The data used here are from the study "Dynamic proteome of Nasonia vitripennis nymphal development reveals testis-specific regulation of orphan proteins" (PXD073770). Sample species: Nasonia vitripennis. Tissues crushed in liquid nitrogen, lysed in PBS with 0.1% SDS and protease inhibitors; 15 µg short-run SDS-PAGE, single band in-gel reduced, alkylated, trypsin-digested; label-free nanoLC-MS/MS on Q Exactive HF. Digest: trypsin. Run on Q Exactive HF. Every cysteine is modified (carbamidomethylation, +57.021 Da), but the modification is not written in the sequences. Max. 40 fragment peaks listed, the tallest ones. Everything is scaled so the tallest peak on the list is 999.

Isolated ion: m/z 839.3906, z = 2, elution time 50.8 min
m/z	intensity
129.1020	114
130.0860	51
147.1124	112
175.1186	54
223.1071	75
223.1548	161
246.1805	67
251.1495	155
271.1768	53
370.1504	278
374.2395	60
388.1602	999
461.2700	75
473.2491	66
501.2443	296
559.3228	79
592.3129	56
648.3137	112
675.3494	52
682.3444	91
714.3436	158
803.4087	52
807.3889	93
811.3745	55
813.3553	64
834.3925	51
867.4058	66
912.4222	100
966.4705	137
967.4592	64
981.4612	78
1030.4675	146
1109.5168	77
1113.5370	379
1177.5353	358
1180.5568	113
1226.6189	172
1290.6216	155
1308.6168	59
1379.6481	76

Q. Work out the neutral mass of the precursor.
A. Evaluating 2 × (m/z − 1.00728) gives 1676.767 Da.

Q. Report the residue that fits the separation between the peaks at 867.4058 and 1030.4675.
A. It works out to 163.0617, which fits tyrosine (Y) (residue mass 163.0633).

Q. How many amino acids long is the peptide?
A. A total of 14 residues.

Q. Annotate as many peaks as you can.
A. {"y1": 147.1124, "y2": 246.1805, "y4": 374.2395, "y5": 461.2700, "y6": 592.3129, "y8": 867.4058, "y9": 1030.4675, "y10": 1177.5353, "y11": 1290.6216, "y12++": 714.3436, "b3": 388.1602, "b4": 501.2443, "b5": 648.3137, "b6": 811.3745, "y1-H2O": 129.1020, "y1-NH3": 130.0860, "y7-CH4SO": 675.3494, "y8-CH4SO": 803.4087, "y9-CH4SO": 966.4705, "y10-CH4SO": 1113.5370, "y11-CH4SO": 1226.6189, "y12-CH4SO++": 682.3444, "b3-H2O": 370.1504, "a2": 223.1071, "a4": 473.2491, "parent-CH4SO++": 807.3889, "int. HI-CO": 223.1548, "int. HI": 251.1495}

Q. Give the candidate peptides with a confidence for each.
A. SYHIFYQM[Oxidation]MSGAVK (confidence 0.95)

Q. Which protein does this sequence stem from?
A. Myosin heavy chain, muscle (A0A7M7PYU5), residues 282 to 295 (shared; other genes: 28).